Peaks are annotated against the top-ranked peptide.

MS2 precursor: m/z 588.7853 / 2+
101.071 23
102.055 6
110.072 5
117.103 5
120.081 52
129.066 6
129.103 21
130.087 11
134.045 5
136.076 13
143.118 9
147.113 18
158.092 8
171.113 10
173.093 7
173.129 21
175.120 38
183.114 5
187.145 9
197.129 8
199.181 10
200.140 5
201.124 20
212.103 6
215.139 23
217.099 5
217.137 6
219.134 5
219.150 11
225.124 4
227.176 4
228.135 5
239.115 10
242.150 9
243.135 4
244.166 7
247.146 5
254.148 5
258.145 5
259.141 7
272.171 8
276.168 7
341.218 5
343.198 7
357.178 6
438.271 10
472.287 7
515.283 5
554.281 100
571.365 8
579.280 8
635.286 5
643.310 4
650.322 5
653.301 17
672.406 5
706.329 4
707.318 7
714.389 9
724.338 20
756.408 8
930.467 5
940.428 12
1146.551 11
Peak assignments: 120.081 [immonium F], 101.071 [immonium Q], 724.338 [b7], 201.124 [y2-H2O], 653.301 [b6], 940.428 [b9-H2O], 239.115 [b2], 707.318 [b7-NH3], 110.072 [immonium H], 219.134 [y2], 635.286 [b6-H2O], 706.329 [b7-H2O]
Suggested sequence: THTQGQAFSLS [0.80]
Neutral mass: 1175.556 Da

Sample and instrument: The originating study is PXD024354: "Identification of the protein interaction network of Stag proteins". The sample was sourced from Homo sapiens. The sample: strain: HCT116 RAD21-mAID-mClover OsTIR1; material: chromatin-bound protein immunoprecipitate. The digest was prepared with trypsin. Which instrument? Q Exactive. These are deconvoluted peaks, so an ion of higher charge, the precursor included, can appear at its 1+ m/z.